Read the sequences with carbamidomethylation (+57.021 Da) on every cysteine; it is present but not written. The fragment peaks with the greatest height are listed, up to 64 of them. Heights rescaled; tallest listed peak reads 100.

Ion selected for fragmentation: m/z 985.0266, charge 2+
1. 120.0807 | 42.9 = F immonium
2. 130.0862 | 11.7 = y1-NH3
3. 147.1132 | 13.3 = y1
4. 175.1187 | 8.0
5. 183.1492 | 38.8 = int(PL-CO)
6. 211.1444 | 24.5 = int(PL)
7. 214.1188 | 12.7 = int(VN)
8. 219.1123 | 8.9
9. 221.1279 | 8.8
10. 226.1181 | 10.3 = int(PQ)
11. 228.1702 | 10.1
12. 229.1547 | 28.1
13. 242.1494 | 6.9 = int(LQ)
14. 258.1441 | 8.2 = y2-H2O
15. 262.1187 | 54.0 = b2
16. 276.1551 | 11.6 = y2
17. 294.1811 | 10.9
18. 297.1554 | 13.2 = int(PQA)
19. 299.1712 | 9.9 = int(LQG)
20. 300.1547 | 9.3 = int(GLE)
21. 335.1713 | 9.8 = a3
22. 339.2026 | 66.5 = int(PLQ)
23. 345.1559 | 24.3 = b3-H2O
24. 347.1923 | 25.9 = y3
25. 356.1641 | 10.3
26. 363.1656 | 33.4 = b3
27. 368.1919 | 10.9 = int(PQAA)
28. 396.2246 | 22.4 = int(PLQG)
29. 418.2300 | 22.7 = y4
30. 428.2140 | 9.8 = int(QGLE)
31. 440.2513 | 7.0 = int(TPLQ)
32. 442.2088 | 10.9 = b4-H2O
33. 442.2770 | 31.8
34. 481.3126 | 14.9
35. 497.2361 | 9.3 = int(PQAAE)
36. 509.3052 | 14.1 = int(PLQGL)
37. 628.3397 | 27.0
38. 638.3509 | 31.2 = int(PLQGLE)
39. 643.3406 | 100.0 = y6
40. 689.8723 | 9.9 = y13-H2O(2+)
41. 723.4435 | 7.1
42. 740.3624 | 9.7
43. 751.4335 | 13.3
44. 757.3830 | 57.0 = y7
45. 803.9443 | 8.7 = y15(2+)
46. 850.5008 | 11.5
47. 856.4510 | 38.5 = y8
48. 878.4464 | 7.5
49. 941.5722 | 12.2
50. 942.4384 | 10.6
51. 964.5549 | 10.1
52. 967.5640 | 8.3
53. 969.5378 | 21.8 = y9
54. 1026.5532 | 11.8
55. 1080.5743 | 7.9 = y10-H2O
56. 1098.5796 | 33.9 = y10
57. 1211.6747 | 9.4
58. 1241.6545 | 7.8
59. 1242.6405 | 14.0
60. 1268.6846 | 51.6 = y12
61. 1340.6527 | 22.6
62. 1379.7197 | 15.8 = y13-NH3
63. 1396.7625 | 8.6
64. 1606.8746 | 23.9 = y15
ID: [Carbamyl]-AFTPLQGLEIVNPQAAEK 0.99
PTMs: carbamylation on the N-terminus
Formula: C88H141N23O28
Theoretical neutral mass: 1968.0316 Da
Precursor error: +3.6 ppm
Matched intensity: 74%
Protein match: U4/U6 small nuclear ribonucleoprotein Prp31 (PRPF31, Q8WWY3)
Taxon: Homo sapiens
Neutral mass: 1968.039 Da

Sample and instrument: The sample comes from Homo sapiens. Recorded for this sample: clinical group: histologically normal; time: adult; material: monocytes; extract: basic reversed-phase peptide fractionation; method: basic reversed-phase fractionation, LTQ Orbitrap Elite; fraction: 16. The fragmentation method was HCD.